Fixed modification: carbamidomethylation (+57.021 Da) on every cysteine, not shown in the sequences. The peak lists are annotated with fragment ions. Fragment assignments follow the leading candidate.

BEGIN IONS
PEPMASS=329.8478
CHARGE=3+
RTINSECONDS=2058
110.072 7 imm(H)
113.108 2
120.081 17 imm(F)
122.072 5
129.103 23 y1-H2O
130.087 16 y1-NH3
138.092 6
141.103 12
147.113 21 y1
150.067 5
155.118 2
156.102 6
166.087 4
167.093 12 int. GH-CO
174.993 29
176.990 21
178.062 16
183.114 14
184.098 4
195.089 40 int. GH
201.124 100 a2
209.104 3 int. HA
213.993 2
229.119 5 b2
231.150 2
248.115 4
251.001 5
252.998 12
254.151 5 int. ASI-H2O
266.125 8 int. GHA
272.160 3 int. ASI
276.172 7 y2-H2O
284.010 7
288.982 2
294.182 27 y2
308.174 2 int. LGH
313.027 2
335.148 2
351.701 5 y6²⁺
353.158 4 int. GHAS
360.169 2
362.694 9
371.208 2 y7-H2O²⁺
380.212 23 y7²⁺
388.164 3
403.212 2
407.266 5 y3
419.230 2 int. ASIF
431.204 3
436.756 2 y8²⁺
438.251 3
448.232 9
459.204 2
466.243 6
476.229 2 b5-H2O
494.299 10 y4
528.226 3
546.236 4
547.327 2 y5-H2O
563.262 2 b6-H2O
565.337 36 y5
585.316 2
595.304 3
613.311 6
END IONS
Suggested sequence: DLGHASIFK [99%]
PTMs: none
Formula: C45H70N12O13
Mass error: +3.1 ppm
Backbone bonds with an ion: 8 of 8
Source protein: Fatty acid desaturase 3 (FADS3, Q9Y5Q0)
Position in protein: 183-191
Species: Homo sapiens
Neutral mass: 986.522 Da
Order taken from the database: none

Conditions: The sample is from Homo sapiens. Frag. method: HCD.